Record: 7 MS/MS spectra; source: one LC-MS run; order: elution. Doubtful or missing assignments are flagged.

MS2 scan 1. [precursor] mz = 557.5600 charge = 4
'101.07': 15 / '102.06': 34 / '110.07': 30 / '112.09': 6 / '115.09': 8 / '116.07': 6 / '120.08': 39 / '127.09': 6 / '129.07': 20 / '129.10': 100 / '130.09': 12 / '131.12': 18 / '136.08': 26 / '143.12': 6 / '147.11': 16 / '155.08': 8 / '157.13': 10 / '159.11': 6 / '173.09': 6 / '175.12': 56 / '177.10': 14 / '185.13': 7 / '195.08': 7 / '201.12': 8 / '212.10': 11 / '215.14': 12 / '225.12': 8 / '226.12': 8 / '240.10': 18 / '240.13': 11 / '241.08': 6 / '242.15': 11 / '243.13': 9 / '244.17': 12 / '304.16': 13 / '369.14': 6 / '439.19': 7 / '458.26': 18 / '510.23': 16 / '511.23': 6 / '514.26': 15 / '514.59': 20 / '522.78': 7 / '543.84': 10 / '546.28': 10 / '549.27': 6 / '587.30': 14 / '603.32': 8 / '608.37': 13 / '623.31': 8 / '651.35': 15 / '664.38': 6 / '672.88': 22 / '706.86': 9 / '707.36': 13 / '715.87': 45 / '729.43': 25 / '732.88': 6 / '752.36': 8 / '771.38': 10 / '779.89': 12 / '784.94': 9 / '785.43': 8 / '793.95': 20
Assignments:
175.12  y1 +R
304.16  y2 +E
543.84  y8^2
608.37  y9^2 +E
672.88  y10^2 +E
729.43  y11^2 +L
793.95  y12^2 +E
784.94  y12-18^2
785.43  y12-17^2
240.10  b2-17
369.14  b3-17
439.19  b4-18
510.23  b5-18
623.31  b6-18
752.36  b7-18
101.07  a1
102.06  Imm-E
112.09  Imm-R-17
Best candidate: QQEAALELEELKKKREER (highly likely, 90%)
Modifications: none
Elemental formula: C94H163N29O33
Monoisotopic mass: 2226.1968 Da
Backbone bonds with an ion: 7 of 17

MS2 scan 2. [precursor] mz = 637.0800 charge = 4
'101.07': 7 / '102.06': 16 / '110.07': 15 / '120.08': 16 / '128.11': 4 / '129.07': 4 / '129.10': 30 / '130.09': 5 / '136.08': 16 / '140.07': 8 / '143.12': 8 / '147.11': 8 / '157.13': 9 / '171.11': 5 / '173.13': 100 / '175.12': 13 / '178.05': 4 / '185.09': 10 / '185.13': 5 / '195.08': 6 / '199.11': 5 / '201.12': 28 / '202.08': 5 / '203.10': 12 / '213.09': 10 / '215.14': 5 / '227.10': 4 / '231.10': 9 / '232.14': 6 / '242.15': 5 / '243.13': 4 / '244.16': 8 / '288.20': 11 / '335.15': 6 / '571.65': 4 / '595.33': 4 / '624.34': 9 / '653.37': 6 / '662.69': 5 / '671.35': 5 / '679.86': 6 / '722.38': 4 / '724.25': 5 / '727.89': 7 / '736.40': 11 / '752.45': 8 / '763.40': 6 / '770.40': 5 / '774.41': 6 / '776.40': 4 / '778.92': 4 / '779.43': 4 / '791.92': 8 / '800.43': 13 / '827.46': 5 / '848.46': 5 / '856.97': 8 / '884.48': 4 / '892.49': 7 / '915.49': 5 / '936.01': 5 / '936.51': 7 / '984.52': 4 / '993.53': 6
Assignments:
175.12  y1 +R
232.14  y2 +G
130.09  y3^3 +R
244.16  y4^2 +V
679.86  y11^2
736.40  y12^2 +L
800.43  y13^2 +Q
856.97  y14^2 +L
571.65  y14^3
892.49  y15^2 +A
595.33  y15^3
936.01  y16^2 +S
624.34  y16^3
201.12  b2 +SL
671.35  y11-17^2
727.89  y12-17^2
791.92  y13-17^2
848.46  y14-17^2
984.52  y17-17^2
173.13  a2
157.13  int. AL-28
185.13  int. AL
202.08  int. NS
203.10  int. ET-28
213.09  int. ET-18
215.14  int. LE-28
231.10  int. ET
242.15  int. LQ
243.13  int. LE
101.07  Imm-Q
102.06  Imm-E
936.51  y16^2+i
Best candidate: SLETENSALQLQVTEREEVRGR at M+1 (about even, 50%); SLETEN(deam)SALQLQVTEREEVRGR (about even, 40%)
The extra dalton could be deamidation or an isotope peak.

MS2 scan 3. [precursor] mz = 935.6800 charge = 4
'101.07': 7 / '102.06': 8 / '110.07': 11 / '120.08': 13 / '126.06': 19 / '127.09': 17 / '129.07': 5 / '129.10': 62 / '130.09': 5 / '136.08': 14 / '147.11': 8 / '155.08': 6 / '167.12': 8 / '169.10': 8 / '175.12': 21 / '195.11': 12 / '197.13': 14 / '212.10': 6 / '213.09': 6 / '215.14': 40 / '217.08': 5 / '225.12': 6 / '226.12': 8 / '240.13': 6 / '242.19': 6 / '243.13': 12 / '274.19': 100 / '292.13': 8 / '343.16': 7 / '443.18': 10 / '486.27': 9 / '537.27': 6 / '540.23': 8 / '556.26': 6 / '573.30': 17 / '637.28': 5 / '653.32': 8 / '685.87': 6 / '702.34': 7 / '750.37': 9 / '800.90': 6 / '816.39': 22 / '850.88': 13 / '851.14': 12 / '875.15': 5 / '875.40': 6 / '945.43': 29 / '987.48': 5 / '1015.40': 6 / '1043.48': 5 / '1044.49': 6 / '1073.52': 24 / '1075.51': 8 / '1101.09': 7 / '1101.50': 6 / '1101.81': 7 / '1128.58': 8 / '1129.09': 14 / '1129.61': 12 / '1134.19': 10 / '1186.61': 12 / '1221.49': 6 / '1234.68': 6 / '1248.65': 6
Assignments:
175.12  y1 +R
274.19  y2 +V
195.11  y3^2 +D
486.27  y4 +P
573.30  y5 +S
702.34  y6 +E
816.39  y7 +N
945.43  y8 +E
1073.52  y9 +K
537.27  y9^2
1186.61  y10 +L
685.87  y12^2 +AL
1101.50  y29^3
243.13  b2 +EL
750.37  b7
343.16  y6-17^2
225.12  b2-18
875.40  b16-17^2
102.06  a1
215.14  a2
213.09  int. PD
217.08  int. SE
242.19  int. IK
443.18  int. PSEE
540.23  int. PPSEE
556.26  int. PSEEI
637.28  int. PPPSEE
Best candidate: ELPPPSEEIKTGEDEDEEDNDALLKENESPDVR at M+1 (more likely than not, 70%); ELPPPSEEIKTGEDEDEEDN(deam)DALLKENESPDVR (less likely, 20%)
The extra dalton could be deamidation or an isotope peak.

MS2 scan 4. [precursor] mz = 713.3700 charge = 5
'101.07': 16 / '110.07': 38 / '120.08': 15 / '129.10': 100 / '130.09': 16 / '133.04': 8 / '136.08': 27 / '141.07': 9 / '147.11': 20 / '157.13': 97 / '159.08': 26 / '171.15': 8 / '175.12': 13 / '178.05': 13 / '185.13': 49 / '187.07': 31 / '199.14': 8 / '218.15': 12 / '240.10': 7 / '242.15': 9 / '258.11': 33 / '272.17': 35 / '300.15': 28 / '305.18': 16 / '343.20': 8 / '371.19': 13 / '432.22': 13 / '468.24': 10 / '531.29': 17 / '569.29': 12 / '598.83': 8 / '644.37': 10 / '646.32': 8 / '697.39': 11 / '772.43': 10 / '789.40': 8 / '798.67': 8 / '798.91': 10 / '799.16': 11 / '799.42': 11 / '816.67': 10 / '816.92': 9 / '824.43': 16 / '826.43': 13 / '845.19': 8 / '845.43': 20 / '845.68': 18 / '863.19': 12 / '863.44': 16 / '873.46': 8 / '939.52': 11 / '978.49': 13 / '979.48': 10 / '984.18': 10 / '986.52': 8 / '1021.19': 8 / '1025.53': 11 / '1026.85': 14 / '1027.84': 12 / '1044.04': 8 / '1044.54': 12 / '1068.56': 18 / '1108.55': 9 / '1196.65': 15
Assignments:
147.11  y1 +K
218.15  y2 +A
305.18  y3 +S
468.24  y4 +Y
569.29  y5 +T
697.39  y6 +K
826.43  y7 +E
939.52  y8 +L
1068.56  y9 +E
1196.65  y10 +K
598.83  y10^2
986.52  y16^2
1044.04  y17^2 +D
1108.55  y18^2 +E
984.18  y24^3
1026.85  y25^3 +Q
185.13  b2 +LA
300.15  b3 +D
371.19  b4 +A
789.40  b20^3
129.10  y1-18
130.09  y1-17
157.13  a2
343.20  a4
141.07  int. SA-18
159.08  int. SA
187.07  int. AD
240.10  int. QE-18
242.15  int. LQ
258.11  int. QE
101.07  Imm-Q
110.07  Imm-H
136.08  Imm-Y
1044.54  y17^2+i
Best candidate: LADALQELRAQHEDQVEQYKKELEKTYSAK at M+1 (highly likely, 90%)
Modifications: none
Elemental formula: C155H249N43O53
Monoisotopic mass: 3560.8111 Da
Backbone bonds with an ion: 18 of 29

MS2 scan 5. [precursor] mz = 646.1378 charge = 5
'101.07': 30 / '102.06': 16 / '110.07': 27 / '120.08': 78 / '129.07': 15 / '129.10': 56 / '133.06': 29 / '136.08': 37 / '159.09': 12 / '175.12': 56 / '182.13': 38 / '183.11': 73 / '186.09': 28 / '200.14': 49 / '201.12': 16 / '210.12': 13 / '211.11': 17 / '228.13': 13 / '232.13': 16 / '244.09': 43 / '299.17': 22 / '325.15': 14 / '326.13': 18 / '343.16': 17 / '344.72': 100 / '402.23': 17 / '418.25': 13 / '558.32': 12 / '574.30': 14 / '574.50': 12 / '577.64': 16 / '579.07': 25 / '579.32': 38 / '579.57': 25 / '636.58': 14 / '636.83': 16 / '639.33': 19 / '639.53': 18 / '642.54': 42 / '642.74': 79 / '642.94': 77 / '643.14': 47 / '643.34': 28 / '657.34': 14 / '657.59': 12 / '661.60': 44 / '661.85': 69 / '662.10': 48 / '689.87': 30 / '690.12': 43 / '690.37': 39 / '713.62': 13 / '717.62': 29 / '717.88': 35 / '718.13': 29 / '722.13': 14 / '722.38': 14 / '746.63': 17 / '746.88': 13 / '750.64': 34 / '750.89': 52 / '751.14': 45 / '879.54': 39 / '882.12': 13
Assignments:
175.12  y1 +R
344.72  y5^2
402.23  y6^2 +D
228.13  b2 +QV
343.16  b3 +D
558.32  y4-17
210.12  b2-18
211.11  b2-17
325.15  b3-18
326.13  b3-17
101.07  a1
200.14  a2
642.54  parent-18^5
642.74  parent-17^5
299.17  int. NLA
102.06  Imm-E
642.94  parent-17^5+i
643.14  parent-17^5+2i
643.34  parent-17^5+3i
Best candidate: QVDQLTNDKARVEVERDNLAEDIMRLR (about even, 60%); another sequence or form (about even, 40%)

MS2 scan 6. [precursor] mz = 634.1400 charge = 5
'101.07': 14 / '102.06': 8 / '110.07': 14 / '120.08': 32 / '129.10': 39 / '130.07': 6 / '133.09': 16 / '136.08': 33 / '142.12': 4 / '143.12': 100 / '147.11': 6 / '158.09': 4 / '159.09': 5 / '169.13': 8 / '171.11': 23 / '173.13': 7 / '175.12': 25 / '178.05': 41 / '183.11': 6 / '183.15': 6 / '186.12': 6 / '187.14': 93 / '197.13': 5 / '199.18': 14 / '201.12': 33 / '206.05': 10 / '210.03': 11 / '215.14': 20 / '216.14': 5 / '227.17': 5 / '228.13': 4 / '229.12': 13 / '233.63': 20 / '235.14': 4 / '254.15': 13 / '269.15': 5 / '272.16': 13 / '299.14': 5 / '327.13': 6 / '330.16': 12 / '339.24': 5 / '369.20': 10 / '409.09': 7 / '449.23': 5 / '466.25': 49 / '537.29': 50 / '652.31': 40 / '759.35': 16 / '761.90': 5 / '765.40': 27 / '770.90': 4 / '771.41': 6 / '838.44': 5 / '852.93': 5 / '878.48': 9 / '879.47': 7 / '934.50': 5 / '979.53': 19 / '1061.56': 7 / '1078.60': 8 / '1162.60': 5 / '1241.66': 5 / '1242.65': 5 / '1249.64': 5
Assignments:
175.12  y1 +R
369.20  y3 +GH
466.25  y4 +P
233.63  y4^2
537.29  y5 +A
269.15  y5^2
652.31  y6 +D
765.40  y7 +I
878.48  y8 +I
979.53  y9 +T
1078.60  y10 +V
1241.66  y11 +Y
171.11  b2 +GI
272.16  b3 +T
158.09  y1-17
449.23  y4-17
1061.56  y10-17
254.15  b3-18
143.12  a2
173.13  int. IS-28
183.11  int. IS-18
187.14  int. IT-28
197.13  int. IT-18
199.18  int. II-28
201.12  int. IS
215.14  int. IT
227.17  int. II
229.12  int. ID
299.14  int. YY-28
327.13  int. YY
330.16  int. TID
102.06  Imm-E
110.07  Imm-H
120.08  Imm-F
136.08  Imm-Y
159.09  Imm-W
Best candidate: GITIDISLWKFETSK(carb)YYVTIIDAPGHR (about even, 50%); GITIDISLWK(carb)FETSKYYVTIIDAPGHR (less likely, 30%); (carb)-GITIDISLWKFETSKYYVTIIDAPGHR (less likely, 10%)
Too few site-determining ions to place the modification firmly.

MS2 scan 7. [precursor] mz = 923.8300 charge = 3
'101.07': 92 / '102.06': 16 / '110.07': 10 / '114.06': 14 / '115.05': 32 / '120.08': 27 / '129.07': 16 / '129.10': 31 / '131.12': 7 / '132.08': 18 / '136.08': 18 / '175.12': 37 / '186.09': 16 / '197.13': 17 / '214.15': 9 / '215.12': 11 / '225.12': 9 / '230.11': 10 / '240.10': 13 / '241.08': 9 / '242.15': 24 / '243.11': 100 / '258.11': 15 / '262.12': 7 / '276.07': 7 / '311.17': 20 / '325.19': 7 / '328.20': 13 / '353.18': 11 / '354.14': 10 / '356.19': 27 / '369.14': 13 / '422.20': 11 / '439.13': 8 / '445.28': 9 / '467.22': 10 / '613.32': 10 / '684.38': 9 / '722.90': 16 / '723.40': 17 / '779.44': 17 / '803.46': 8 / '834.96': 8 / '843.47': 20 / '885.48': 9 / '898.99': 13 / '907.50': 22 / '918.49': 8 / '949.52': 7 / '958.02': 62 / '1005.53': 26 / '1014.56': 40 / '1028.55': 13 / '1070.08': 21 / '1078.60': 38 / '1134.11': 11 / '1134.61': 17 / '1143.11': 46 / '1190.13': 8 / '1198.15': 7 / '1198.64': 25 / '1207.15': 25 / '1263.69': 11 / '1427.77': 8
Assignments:
175.12  y1 +R
722.90  y14^2
779.44  y15^2 +L
843.47  y16^2 +Q
907.50  y17^2 +Q
958.02  y18^2 +T
1014.56  y19^2 +L
1078.60  y20^2 +Q
1143.11  y21^2 +E
1207.15  y22^2 +Q
1263.69  y23^2 +L
885.48  y24^3 +Q
115.05  b2 +GG
243.11  b3 +Q
356.19  b4 +L
684.38  y6-17
1028.55  y10-17
1427.77  y14-17
834.96  y16-17^2
898.99  y17-17^2
949.52  y18-17^2
1070.08  y20-17^2
1134.11  y21-18^2
1134.61  y21-17^2
1198.64  y22-17^2
467.22  b5-17
215.12  a3
328.20  a4
129.07  int. AG
186.09  int. GQ
214.15  int. QL-28
230.11  int. TQ
240.10  int. QE-18
242.15  int. QL
258.11  int. QE
101.07  Imm-Q
102.06  Imm-E
723.40  y14^2+i
Best candidate: GGQLQEQLTQQLSQALSSAVAGRLER at M+1 (highly likely, 90%)
Modifications: none
Elemental formula: C115H198N38O41
Monoisotopic mass: 2767.4577 Da
Backbone bonds with an ion: 12 of 25

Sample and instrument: The sample under study is from Homo sapiens. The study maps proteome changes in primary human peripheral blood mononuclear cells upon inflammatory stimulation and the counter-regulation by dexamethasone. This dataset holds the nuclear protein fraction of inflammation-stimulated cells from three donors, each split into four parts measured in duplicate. Recorded for this sample: material: peripheral blood mononuclear cells; treatment: inflammatory stimulation; extract: nuclear proteins; method: Q Exactive LC-MS/MS. Protease for the digest: trypsin. Fragmentation was done with HCD.